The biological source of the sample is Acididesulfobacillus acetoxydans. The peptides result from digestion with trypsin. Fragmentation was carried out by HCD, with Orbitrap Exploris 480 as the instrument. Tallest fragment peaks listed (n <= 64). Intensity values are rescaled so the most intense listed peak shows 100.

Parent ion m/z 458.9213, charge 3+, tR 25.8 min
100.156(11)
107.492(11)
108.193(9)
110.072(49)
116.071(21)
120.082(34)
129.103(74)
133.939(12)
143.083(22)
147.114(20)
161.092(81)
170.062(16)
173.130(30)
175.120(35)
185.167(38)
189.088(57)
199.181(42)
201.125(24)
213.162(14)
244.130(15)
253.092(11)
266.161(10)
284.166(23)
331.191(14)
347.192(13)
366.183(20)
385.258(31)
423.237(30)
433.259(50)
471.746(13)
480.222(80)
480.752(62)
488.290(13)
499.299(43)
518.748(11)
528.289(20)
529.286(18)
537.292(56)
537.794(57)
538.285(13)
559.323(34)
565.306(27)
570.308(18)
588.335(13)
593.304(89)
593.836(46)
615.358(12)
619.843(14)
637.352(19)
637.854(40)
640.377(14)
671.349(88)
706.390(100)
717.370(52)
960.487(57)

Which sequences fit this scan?
1) TSLIDKFNATHK [99%]

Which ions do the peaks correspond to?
{"147.114": "y1 +K", "570.308": "y5", "717.370": "y6 +F", "423.237": "y7++ +K", "960.487": "y8 +D", "480.752": "y8++", "537.292": "y9++ +I", "593.836": "y10++ +L", "637.352": "y11++ +S", "189.088": "b2 +TS", "129.103": "y1-H2O", "266.161": "y2-H2O", "471.746": "y8-H2O++", "528.289": "y9-H2O++", "640.377": "b6-H2O", "161.092": "a2", "110.072": "H immonium", "120.082": "F immonium", "537.794": "y9++ M+1"}

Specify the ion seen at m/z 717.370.
The identity of the m/z 717.370 peak is y6: the last 6 residues (FNATHK), charge 1+.